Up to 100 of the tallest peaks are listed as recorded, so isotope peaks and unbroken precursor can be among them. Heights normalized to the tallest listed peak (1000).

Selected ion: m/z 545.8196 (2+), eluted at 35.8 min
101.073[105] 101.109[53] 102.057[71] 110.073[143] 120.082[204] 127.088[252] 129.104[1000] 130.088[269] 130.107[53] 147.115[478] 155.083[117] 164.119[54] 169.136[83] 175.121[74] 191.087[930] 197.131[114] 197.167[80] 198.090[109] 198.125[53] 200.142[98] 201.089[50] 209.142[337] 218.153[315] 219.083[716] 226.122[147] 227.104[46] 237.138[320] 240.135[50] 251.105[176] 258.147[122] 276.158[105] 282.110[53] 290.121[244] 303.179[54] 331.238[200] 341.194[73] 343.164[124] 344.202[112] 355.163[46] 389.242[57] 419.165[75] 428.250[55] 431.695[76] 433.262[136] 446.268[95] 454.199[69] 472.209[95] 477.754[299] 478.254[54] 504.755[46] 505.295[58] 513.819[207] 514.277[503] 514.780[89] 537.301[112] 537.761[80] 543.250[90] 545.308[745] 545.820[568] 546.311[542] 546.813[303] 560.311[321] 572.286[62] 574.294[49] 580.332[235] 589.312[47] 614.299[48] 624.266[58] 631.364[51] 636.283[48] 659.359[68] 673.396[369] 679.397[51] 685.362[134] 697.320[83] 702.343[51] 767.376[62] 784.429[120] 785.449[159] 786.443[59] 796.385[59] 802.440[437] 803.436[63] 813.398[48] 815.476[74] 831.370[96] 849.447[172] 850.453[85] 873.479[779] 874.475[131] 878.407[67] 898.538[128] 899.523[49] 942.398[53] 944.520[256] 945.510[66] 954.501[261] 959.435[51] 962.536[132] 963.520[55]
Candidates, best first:
1) KLAM[Oxidation]ELLEK - 90%
Modified residues: oxidation on M4
Elemental formula: C48H87N11O15S
Calculated monoisotopic mass: 1089.6104 Da
Precursor mass error: +13.1 ppm
Matched intensity: 26%
Cleavages seen: 7 of 8
Neutral mass: 1089.625 Da
Stretches of unproven order: A3-M4
Assignments:
- a(1), 101.109
- Imm-E, 102.057
- y(1)-H2O, 129.104
- y(1)-NH3, 130.088
- y(1)-H2O isotope, 130.107
- y(1), 147.115
- y(2)-H2O, 258.147
- y(2), 276.158
- y(3), 389.242
- p-CH4SO++, 513.819
- p-NH3++, 537.301
- p++, 545.820
- b(5)-NH3, 572.286
- b(5), 589.312
- y(5), 631.364
- b(6)-NH3, 685.362
- y(7)-CH4SO, 785.449
- b(7), 815.476
- y(7), 849.447
- y(7) isotope, 850.453
- y(8)-CH4SO, 898.538
- b(8), 944.520
- y(8)-NH3, 945.510
- y(8), 962.536
Likely co-fragmented peptide: HVPVFVQEDM[Oxidation]VGHK/3 at m/z 546.62, with b(2) 237.138, y(3) 341.194, b(4) 433.262, b(5) 580.332, b(6) 679.397, y(7) 831.370, y(8) 959.435

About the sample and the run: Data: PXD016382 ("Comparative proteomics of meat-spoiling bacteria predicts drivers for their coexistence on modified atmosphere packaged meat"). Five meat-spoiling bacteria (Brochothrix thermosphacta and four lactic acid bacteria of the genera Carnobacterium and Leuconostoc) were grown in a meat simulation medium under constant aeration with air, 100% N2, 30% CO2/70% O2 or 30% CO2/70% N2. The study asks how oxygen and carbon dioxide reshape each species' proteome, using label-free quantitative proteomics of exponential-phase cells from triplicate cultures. Conditions of this sample: material: bacterial cells; medium: meat simulation medium; time: exponential growth phase. Peptides were produced with trypsin as the protease. Spectra from Q Exactive HF-X, fragmentation method HCD.